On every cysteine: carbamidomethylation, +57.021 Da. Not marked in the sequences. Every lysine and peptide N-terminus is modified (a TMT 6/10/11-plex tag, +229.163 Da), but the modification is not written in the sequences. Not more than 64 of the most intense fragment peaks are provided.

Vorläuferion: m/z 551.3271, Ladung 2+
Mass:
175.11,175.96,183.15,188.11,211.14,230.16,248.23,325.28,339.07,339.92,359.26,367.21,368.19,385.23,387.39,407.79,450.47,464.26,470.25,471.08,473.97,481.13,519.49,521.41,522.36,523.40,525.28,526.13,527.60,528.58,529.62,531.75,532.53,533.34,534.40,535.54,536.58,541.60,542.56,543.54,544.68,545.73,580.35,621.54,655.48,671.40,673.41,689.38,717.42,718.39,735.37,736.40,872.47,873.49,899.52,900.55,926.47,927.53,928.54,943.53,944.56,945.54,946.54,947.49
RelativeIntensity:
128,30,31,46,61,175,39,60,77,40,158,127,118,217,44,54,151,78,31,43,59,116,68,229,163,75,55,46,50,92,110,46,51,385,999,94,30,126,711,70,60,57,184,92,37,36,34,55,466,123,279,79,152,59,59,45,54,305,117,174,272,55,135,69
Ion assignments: [(175.11, "y1+ +R"), (385.23, "y3+ +PL"), (735.37, "y6+ +NVH"), (367.21, "b1+ +H"), (481.13, "b2+ +N"), (580.35, "b3+ +V"), (717.42, "b4+ +H"), (927.53, "b6+ +PL"), (464.26, "b2-NH3+"), (689.38, "a4+"), (899.52, "a6+"), (542.56, "p-H2O++"), (736.40, "y6+ iso1"), (928.54, "b6+ iso1")]
Best hit: HNVHPLR [0.99]
Mods: only the fixed ones
Formula: C46[13C]4H81N16[15N]O11
Error: -0.9 ppm
Share of listed intensity explained: 35%
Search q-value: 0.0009

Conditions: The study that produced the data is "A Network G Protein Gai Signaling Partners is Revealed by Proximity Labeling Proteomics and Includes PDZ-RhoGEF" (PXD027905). The sample was taken from Homo sapiens. Protease for the digest: trypsin. Tandem mass spectra were obtained on Orbitrap Fusion by means of CID fragmentation. Fragment tolerance: 0.5 m/z.